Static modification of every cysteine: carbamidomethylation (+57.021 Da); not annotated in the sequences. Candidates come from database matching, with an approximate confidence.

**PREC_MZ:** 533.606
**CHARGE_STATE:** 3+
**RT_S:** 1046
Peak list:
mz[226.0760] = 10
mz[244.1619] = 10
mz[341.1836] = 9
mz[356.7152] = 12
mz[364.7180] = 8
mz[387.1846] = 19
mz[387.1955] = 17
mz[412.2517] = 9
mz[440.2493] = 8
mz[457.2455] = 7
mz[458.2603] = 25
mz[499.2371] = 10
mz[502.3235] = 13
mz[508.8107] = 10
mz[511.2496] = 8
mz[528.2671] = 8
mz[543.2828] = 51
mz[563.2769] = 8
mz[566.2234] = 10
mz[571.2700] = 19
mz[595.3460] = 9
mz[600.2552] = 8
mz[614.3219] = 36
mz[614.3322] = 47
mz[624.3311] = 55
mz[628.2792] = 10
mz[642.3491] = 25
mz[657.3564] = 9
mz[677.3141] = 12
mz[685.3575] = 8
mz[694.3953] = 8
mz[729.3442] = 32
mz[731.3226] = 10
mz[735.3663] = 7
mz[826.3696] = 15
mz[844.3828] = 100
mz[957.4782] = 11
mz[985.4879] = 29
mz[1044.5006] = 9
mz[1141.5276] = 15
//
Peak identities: 244.1619 is y2 | 543.2828 is y5 | 614.3219 is y6 | 729.3442 is y7 | 844.3828 is y8 | 957.4782 is y9 | 1044.5006 is y10 | 1141.5276 is y11 | 571.2700 is y11^2 | 458.2603 is b4 | 642.3491 is b6 | 985.4879 is b9 | 826.3696 is y8-18 | 677.3141 is y13-18^2 | 440.2493 is b4-18 | 624.3311 is b6-18
Top hit: VKETPSLDDAGNQPK (prob. 0.99)
Mods: none; Chemical formula: C67H111N19O26; Calculated monoisotopic mass: 1597.7948 Da; Explained intensity: 62%; Backbone bonds with an ion: 8 of 14; Observed mass: 1597.796 Da; Residues the ladder does not order: V1-T4, G11-Q13, P14-K15

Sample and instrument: Species: Flavobacterium johnsoniae. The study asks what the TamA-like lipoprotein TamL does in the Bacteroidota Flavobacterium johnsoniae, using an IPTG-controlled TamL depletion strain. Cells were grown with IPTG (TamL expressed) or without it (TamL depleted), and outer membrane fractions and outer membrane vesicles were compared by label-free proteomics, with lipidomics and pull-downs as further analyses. Sample details: medium: CYE medium. Proteins were subjected to digestion with trypsin. The data come from timsTOF Pro.